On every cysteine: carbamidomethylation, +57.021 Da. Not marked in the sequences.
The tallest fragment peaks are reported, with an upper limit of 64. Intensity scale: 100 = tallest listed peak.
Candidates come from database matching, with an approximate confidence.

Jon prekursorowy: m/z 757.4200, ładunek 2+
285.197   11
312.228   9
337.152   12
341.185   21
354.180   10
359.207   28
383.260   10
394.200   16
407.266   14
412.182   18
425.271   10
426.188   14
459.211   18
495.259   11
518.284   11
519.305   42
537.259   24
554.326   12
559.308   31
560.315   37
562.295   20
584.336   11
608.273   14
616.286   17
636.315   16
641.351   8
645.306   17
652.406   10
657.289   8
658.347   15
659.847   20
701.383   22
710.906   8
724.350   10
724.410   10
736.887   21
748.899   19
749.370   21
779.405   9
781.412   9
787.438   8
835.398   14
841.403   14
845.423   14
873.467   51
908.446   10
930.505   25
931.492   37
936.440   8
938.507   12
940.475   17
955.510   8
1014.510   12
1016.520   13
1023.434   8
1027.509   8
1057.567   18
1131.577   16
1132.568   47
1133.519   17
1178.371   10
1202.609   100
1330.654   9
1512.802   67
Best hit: VVLASNGSQVTVSPR (prob. 0.99)
Mods: none
Elemental formula: C64H112N20O22
Calculated mass: 1512.8260 Da
Error: -0.4 ppm
Explained intensity: 31%
Cleavages seen: 7 of 14
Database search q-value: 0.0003
Species: Escherichia coli
Fragment annotation: 312.228 = b3 | 341.185 = y3-H2O | 359.207 = y3 | 383.260 = b4 | 559.308 = y5 | 584.336 = b6 | 641.351 = b7 | 658.347 = y13 2+ | 748.899 = prec-NH3 2+ | 873.467 = y8 | 930.505 = y9 | 938.507 = b10-NH3 | 955.510 = b10 | 1027.509 = y10-NH3 | 1131.577 = y11 | 1202.609 = y12

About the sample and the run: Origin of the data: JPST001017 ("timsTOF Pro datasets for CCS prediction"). The material is from Escherichia coli. Sample conditions: run type: fraction series; extract: tryptic digest, SCX StageTip fractionation; fraction: SCX fraction 1. Protein cleavage by trypsin. Acquisition was done on timsTOF Pro.